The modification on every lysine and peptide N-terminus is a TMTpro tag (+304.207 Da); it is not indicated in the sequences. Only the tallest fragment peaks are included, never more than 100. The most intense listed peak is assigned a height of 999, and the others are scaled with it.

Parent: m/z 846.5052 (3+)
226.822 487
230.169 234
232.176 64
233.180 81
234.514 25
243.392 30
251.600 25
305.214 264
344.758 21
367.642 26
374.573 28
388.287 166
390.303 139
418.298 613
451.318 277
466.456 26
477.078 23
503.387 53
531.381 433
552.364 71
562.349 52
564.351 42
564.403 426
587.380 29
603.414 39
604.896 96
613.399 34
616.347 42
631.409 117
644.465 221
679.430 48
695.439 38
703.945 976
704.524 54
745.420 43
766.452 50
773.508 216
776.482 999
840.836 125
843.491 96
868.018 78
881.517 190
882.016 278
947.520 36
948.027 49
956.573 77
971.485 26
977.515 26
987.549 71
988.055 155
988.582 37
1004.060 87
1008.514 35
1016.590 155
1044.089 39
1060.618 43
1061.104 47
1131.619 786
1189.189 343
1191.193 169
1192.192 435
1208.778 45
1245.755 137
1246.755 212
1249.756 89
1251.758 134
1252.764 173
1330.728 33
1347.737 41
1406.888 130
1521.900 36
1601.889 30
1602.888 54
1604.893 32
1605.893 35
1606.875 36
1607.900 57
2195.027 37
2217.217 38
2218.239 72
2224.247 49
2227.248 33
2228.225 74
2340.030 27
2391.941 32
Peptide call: LILENEDPTKPDLK
P(correct): 0.99
Molecular formula: C96[13C]21H196N20[15N]6O34; Mass error: +0.1 ppm; Intensity explained: 63%; Bonds covered: 11 of 13; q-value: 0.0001; From protein: Adventurous gliding motility protein U (agmU, Q6MMZ1); Protein positions: 421-434; Taxon: Bdellovibrio bacteriovorus; Order taken from the database: N5-E6, P8-T9
What each peak is: 305.214 tag ion; 390.303 a1; 418.298 b1; 451.318 y1; 503.387 a2; 531.381 b2; 564.403 y2; 604.896 y5++; 613.399 int PTK-H2O; 631.409 int PTK; 644.465 b3; 679.430 y3; 695.439 y7-NH3++; 703.945 y7++; 773.508 b4; 776.482 y4; 840.836 prec-NH3+++; 843.491 int PTKPD; 881.517 b10++; 882.016 b10++ M+1; 947.520 y11++; 948.027 y11++ M+1; 956.573 int PTKPDL; 987.549 b12++; 988.055 b12++ M+1; 1004.060 y12++; 1016.590 b6; 1044.089 b13++; 1131.619 b7; 1208.778 y5; 1406.888 y7; 1521.900 y8

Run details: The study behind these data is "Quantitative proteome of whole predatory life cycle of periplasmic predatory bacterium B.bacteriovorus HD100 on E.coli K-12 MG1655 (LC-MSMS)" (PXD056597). Sample from Bdellovibrio bacteriovorus HD100. The sample: strain: HD100 and K-12 MG1655; material: cell pellet; genotype: wild type; medium: Ca/HEPES buffer. Proteolysis: trypsin. Acquired on Orbitrap Fusion Lumos.